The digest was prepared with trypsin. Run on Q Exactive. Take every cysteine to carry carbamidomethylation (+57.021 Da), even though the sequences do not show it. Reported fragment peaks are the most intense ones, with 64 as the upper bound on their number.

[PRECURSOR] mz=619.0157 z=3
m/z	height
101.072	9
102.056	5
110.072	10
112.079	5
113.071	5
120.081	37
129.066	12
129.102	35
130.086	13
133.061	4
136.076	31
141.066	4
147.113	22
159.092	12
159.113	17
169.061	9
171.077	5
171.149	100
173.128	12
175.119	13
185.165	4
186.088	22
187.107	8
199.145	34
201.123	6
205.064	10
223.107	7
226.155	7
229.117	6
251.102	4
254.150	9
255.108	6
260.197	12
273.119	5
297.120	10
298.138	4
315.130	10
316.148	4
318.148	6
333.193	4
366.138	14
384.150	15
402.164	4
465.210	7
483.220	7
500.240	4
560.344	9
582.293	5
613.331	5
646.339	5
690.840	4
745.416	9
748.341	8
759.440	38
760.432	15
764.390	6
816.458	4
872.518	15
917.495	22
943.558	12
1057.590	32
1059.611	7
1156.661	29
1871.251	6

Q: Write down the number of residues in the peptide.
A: It has 18 residues.

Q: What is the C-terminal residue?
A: Residue: lysine (K).

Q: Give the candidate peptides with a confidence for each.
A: VVEGQSVVNAIAQGDKIK
Certainty: very high

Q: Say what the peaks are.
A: 171.149 (a2) | 759.440 (y7) | 129.102 (y1-H2O) | 199.145 (b2) | 1057.590 (y10) | 1156.661 (y11) | 147.113 (y1) | 872.518 (y8) | 130.086 (y1-NH3) | 260.197 (y2) | 943.558 (y9) | 297.120 (int EGQ-H2O) | 315.130 (int EGQ) | 101.072 (Q immonium) | 560.344 (y5) | 255.108 (int GQS-H2O) | 273.119 (int GQS) | 102.056 (E immonium) | 582.293 (b6-H2O) | 613.331 (precursor-NH3(3+)) | 402.164 (int EGQS)

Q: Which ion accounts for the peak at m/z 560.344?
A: That's y5 at m/z 560.344, in other words the last 5 residues (GDKIK), charge 1+.

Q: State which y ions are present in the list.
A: y1, y2, y5, y7, y8, y9, y10 and y11.

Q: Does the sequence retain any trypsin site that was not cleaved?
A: 1 found, after K16.

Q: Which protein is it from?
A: peptidylprolyl isomerase (TPE_2774, S6A5C3, Treponema pedis), residues 176 to 193.